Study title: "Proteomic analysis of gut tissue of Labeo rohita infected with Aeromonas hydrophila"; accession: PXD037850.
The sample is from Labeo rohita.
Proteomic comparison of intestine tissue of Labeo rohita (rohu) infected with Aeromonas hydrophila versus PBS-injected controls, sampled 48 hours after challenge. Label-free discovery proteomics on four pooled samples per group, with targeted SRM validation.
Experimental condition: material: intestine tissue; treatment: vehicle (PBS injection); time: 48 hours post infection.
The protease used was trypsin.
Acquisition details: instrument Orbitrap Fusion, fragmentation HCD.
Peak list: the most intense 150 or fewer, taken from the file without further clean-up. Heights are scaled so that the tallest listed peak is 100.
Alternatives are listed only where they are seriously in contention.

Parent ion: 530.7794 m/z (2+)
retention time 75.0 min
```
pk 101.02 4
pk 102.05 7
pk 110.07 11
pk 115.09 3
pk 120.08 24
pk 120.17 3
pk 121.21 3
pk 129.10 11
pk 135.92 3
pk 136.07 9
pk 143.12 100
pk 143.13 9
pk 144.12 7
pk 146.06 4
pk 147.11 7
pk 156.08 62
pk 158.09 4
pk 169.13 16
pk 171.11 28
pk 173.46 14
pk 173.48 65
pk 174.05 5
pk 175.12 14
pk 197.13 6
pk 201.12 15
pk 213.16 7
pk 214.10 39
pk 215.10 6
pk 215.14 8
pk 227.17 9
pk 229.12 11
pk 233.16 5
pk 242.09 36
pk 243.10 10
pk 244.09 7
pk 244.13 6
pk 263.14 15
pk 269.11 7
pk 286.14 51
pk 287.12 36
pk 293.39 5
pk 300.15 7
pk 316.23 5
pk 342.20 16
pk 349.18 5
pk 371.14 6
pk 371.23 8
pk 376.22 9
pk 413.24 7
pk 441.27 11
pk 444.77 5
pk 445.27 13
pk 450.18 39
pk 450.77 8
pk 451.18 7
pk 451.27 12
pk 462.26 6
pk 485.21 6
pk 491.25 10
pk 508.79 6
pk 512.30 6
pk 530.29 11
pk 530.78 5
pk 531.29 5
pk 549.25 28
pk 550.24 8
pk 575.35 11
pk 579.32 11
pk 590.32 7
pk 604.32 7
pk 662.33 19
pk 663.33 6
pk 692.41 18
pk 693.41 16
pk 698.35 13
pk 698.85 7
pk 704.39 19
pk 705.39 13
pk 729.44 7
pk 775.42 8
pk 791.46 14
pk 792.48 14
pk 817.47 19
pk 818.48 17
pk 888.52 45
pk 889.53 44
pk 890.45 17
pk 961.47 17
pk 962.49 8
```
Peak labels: 110.07 imm. H | 136.07 imm. Y | 143.12 a(2) | 144.12 a(2) iso1 | 156.08 y(1) | 171.11 b(2) | 269.11 y(2)-H2O | 286.14 b(3) | 287.12 y(2) | 300.15 int. ADL | 342.20 int. DLL | 376.22 int. LVY | 413.24 int. ADLL | 441.27 int. DLLV | 450.18 y(3) | 451.18 y(3) iso1 | 512.30 b(5) | 549.25 y(4) | 550.24 y(4) iso1 | 662.33 y(5) | 663.33 y(5) iso1 | 775.42 y(6) | 961.47 y(8)
Assignment: VADLLVYMH
Match probability: 99%
Could also be: none in contention
Modified residues: none | Bond coverage: 8 of 8 | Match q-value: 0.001 | Protein: Glyceraldehyde-3-phosphate dehydrogenase (H4Q32_017240, A0ABQ8LX11) | Protein positions: 444-452 | Measured neutral mass: 1059.544 Da | Residues the ladder does not order: none